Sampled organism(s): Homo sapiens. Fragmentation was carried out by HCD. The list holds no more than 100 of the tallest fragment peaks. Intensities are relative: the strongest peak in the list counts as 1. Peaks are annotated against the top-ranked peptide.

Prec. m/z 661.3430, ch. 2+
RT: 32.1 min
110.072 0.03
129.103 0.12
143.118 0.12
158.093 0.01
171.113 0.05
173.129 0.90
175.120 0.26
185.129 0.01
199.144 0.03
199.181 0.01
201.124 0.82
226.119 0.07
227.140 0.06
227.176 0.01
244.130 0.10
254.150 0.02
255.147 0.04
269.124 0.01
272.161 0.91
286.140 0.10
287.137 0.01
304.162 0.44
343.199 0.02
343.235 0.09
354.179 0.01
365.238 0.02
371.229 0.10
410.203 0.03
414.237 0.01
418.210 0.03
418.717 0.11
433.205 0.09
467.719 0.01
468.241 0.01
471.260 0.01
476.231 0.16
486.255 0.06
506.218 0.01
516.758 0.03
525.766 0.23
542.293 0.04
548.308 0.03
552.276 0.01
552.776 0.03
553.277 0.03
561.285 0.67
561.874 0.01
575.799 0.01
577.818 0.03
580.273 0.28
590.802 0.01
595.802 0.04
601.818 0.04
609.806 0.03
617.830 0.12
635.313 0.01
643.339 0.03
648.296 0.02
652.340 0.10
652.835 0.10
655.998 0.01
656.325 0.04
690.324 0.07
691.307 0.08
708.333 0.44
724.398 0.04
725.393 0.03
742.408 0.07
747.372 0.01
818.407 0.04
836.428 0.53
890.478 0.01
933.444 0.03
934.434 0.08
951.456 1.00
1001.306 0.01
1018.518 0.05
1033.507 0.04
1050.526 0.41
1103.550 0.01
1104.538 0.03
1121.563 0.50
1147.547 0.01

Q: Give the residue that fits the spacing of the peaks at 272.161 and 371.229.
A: The spacing comes out at 99.068. That corresponds to valine (V), residue mass 99.068.

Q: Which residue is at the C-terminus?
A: Arginine, symbol R.

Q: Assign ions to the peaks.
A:
y1+ +R	175.120
y2+ +E	304.162
y3+ +E	433.205
y4+ +F	580.273
y5+ +Q	708.333
y6+ +K	836.428
y6++	418.717
y7+ +D	951.456
y7++	476.231
y8+ +V	1050.526
y8++	525.766
y9+ +A	1121.563
y9++	561.285
y10++ +L	617.830
b2+ +SL	201.124
b3+ +A	272.161
b4+ +V	371.229
b5+ +D	486.255
b7+ +KQ	742.408
b9+ +FE	1018.518
y1-NH3+	158.093
y2-NH3+	287.137
y5-H2O+	690.324
y5-NH3+	691.307
y6-NH3++	410.203
y7-H2O+	933.444
y7-NH3+	934.434
y7-NH3++	467.719
y8-H2O++	516.758
y9-H2O+	1103.550
y9-NH3+	1104.538
y9-H2O++	552.276
y9-NH3++	552.776
b3-H2O+	254.150
b5-H2O+	468.241
b7-H2O+	724.398
a2+	173.129
a4+	343.235
precursor-H2O++	652.340
precursor-NH3++	652.835
AV-CO internal	143.118
AV internal	171.113
LA internal	185.129
DK internal	244.130
AVD internal	286.140
VDK internal	343.199
AVDK internal	414.237
VDKQ internal	471.260
y9-NH3++ isotope	553.277

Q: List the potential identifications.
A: SLAVDKQFEER - very strong

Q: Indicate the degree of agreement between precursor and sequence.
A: Taking 661.3410 as the calculated m/z, the error equals +3.1 ppm.

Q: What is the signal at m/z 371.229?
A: For m/z 371.229, the assignment is b4+: the first 4 residues (SLAV), charge 1+.

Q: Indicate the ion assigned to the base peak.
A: For m/z 951.456, the assignment is y7+: the last 7 residues (DKQFEER), charge 1+.